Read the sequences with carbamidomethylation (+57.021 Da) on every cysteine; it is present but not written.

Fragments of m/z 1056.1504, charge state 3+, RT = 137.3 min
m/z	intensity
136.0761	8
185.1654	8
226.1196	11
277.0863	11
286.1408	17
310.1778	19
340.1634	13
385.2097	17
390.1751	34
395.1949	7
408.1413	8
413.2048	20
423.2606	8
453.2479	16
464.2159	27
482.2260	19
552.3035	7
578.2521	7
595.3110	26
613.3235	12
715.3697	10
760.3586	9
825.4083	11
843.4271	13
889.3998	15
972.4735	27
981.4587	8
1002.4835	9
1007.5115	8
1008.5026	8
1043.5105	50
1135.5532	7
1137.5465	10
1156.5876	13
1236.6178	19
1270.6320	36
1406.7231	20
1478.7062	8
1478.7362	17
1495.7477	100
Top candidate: [-17.0265]-QTVTSLM[+15.9949]EIMYEDMPQNLAEQYEIYK, 99%
Mods: cyclisation to pyroglutamate on the N-terminus and oxidation on M7
Precursor mass error: +1.9 ppm
Intensity explained: 73%
Bonds covered: 15 of 25
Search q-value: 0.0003
Precursor neutral mass: 3165.429 Da
Order not shown by the fragments: Q1-T4, S5-L6, M10-M14, P15-Q16, Y25-K26
Identified fragments:
136.0761	8	Y immonium
185.1654	8	?
226.1196	11	int(PQ)
277.0863	11	int(M[+15.9949]E)
286.1408	17	?
310.1778	19	y2
340.1634	13	int(PQN)
385.2097	17	a4
390.1751	34	?
395.1949	7	b4-H2O
408.1413	8	int(YED)
413.2048	20	b4
423.2606	8	y3
453.2479	16	int(PQNL)
464.2159	27	?
482.2260	19	b5-H2O
552.3035	7	y4
578.2521	7	?
595.3110	26	b6-H2O
613.3235	12	b6
715.3697	10	y5
760.3586	9	b7
825.4083	11	y6-H2O
843.4271	13	y6
889.3998	15	b8
972.4735	27	y7
981.4587	8	?
1002.4835	9	b9
1007.5115	8	?
1008.5026	8	?
1043.5105	50	y8
1135.5532	7	?
1137.5465	10	?
1156.5876	13	y9
1236.6178	19	?
1270.6320	36	y10
1406.7231	20	?
1478.7062	8	y12-NH3
1478.7362	17	?
1495.7477	100	y12

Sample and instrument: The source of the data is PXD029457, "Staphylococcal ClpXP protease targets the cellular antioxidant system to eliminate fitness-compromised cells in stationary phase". The analysed material came from Staphylococcus aureus. Digestion enzyme: trypsin. The mass spectrometer used for acquisition was Orbitrap Fusion Lumos.